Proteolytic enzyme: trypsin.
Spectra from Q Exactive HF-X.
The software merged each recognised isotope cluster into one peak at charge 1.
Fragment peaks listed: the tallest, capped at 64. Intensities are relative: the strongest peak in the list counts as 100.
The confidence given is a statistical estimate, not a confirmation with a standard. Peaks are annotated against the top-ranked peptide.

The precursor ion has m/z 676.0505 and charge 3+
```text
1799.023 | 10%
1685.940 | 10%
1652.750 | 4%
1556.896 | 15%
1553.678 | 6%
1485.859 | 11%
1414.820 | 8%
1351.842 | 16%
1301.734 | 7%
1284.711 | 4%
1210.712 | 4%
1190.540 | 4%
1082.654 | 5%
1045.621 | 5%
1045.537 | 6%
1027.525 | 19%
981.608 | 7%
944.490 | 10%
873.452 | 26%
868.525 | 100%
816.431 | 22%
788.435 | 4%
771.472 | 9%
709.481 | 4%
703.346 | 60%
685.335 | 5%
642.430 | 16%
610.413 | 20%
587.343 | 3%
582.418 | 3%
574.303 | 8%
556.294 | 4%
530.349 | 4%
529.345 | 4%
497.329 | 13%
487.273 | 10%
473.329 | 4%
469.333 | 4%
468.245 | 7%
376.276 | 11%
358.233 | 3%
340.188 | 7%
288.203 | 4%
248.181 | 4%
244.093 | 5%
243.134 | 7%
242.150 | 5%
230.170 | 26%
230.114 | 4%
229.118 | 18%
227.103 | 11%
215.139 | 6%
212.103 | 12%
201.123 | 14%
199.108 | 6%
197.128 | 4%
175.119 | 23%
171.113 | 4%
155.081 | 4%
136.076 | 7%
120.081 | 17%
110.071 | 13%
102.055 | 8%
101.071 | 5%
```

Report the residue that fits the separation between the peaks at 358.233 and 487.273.
Taking the difference yields 129.040, in agreement with glutamate (E), residue mass 129.043.

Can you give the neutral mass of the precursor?
Subtract 1.00728 from the m/z and multiply the result by 3: 2025.130 Da.

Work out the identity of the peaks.
175.119: y1, 288.203: y2, 529.345: y4, 642.430: y5, 771.472: y6, 868.525: y7, 981.608: y8, 1082.654: y9, 1210.712: y11, 358.233: b2, 487.273: b3, 574.303: b4, 703.346: b5, 816.431: b6, 873.452: b7, 944.490: b8, 1045.537: b9, 556.294: b4-H2O, 685.335: b5-H2O, 1027.525: b9-H2O, 788.435: a6, 171.113: int. LG, 197.128: int. TL-H2O, 199.108: int. PE-CO, 212.103: int. GAT-H2O, 215.139: int. TL, 227.103: int. PE, 230.114: int. GAT, 242.150: int. LQ, 243.134: int. EL, 340.188: int. LPE, 468.245: int. PELQ, 101.071: imm Q, 102.055: imm E, 230.170: whole tag

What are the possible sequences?
- [TMT6plex]-AGESELGATLPELQLLR (prob. 0.99)